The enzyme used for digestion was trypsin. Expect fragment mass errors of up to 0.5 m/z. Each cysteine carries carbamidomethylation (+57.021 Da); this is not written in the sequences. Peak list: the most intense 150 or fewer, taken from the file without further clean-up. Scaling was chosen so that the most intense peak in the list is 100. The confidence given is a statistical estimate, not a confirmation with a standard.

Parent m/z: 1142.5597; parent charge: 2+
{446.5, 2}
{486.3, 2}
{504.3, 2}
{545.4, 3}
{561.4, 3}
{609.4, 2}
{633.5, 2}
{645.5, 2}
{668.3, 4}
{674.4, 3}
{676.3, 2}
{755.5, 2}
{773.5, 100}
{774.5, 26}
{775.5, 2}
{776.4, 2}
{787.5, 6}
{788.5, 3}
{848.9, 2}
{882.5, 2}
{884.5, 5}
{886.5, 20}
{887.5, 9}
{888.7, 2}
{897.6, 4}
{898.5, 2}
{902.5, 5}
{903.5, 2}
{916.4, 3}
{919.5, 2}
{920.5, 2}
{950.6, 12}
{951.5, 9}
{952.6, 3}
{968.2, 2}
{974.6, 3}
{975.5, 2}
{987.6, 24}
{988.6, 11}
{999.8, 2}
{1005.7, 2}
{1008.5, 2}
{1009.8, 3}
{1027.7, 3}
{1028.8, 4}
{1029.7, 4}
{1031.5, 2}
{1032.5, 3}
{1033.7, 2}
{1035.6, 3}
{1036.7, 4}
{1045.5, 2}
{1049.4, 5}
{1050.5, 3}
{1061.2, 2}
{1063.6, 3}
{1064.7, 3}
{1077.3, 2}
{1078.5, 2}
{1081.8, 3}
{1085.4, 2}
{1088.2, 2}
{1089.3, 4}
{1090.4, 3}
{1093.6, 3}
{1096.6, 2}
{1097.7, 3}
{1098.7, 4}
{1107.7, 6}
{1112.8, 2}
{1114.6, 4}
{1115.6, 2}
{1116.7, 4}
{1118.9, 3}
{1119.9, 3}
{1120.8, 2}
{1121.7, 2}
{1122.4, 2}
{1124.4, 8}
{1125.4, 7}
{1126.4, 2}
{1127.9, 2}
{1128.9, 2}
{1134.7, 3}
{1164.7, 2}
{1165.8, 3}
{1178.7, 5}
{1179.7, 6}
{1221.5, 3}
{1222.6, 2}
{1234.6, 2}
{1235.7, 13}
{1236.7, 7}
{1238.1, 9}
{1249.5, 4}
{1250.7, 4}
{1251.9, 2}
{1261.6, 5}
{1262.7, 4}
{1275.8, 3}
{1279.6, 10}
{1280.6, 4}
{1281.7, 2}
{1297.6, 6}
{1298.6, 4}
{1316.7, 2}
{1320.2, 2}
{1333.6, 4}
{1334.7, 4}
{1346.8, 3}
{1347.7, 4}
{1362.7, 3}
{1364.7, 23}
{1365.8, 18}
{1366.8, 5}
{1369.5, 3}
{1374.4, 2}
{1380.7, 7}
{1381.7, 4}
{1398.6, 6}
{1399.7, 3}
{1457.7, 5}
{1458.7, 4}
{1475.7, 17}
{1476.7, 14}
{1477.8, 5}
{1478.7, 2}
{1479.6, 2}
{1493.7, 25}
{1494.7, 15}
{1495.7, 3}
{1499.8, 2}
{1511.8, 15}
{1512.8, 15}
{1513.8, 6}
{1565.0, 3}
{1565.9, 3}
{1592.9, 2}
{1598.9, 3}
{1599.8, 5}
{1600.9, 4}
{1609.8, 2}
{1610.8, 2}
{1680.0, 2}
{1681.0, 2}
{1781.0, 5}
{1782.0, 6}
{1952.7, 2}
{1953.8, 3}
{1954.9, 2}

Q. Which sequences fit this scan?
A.
* DSTTVTDSIETFTLPDDISVK, near certain, 99%

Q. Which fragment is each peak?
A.
486.3 → b5-H2O
504.3 → b5
561.4 → y5
676.3 → y6
773.5 → y7
774.5 → y7 13C
886.5 → y8
887.5 → y8 13C
902.5 → b9-H2O
903.5 → b9-H2O 13C
987.6 → y9
988.6 → y9 13C
1031.5 → b10-H2O
1049.4 → b10
1050.5 → b10 13C
1134.7 → y10
1235.7 → y11
1236.7 → y11 13C
1279.6 → b12-H2O
1280.6 → b12-H2O 13C
1297.6 → b12
1298.6 → b12 13C
1346.8 → y12-H2O
1347.7 → y12-NH3
1364.7 → y12
1365.8 → y12 13C
1380.7 → b13-H2O
1381.7 → b13-H2O 13C
1493.7 → b14-H2O
1494.7 → b14-H2O 13C
1511.8 → b14
1512.8 → b14 13C
1781.0 → y16
1782.0 → y16 13C

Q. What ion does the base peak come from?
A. The ion at m/z 773.5 is y7, corresponding to the last 7 residues (PDDISVK), charge 1+.

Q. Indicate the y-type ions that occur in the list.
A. y5, y6, y7, y8, y9, y10, y11, y12 and y16.